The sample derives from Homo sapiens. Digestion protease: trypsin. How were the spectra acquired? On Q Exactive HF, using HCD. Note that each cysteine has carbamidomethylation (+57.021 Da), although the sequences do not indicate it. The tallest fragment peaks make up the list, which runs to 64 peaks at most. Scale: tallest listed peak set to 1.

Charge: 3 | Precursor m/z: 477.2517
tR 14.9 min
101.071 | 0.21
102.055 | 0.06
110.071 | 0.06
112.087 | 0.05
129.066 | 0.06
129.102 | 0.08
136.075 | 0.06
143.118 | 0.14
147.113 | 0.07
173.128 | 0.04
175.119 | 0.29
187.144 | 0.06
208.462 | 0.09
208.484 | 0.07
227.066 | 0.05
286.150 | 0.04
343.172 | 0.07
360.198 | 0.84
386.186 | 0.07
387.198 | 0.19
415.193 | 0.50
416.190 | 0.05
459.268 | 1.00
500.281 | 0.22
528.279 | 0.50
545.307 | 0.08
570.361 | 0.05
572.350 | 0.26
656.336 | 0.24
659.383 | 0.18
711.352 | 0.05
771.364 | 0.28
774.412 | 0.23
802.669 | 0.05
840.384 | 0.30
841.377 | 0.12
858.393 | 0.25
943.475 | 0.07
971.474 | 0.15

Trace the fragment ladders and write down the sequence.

In neutral form, the 3+ precursor at m/z 477.2517 has a mass of 1428.733 Da.

y ladder as read from the C-terminus, with water plus a proton (19.018) as the base:
y1 175.119: +156.101 = R
y3 360.198: +185.079 = a mass that would fit A + N, or G + Q
y4 459.268: +99.070 = V
y5 572.350: +113.082 = L/I
y6 659.383: +87.033 = S
y7 774.412: +115.029 = D
Difference between MH+ and the last y ion: 655.33 = a stretch of undetermined residues

Stepping through the b ions from the N-terminus, beginning from a proton (1.007):
b2 286.150: +285.143 = a mass that would fit E + R, or V + W
b3 415.193: +129.043 = E
b4 528.279: +113.086 = L/I
b5 656.336: +128.057 = Q
b6 771.364: +115.028 = D
b7 858.393: +87.029 = S
b8 971.474: +113.081 = L/I

These singly charged ions give only part of the sequence: (285.143 Da)ELQDSLV(185.079 Da)R. I and L are not distinguished.

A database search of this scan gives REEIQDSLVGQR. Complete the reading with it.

RE weighs 285.144, for the gap of 285.143.
GQ weighs 185.080, for the gap of 185.079.
Peptide mass: 1428.732 Da (calculated).

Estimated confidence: very high
Fragment assignments: y4 = 459.268, y3 = 360.198, b4 = 528.279, b3 = 415.193, b7-H2O = 840.384, y1 = 175.119, b6 = 771.364, y5 = 572.350, b7 = 858.393, b5 = 656.336, y7 = 774.412, a4 = 500.281, immonium Q = 101.071, a3 = 387.198, y6 = 659.383, b8 = 971.474, b7-NH3 = 841.377, y3-NH3 = 343.172, b6++ = 386.186, immonium E = 102.055, immonium R-NH3 = 112.087, b2 = 286.150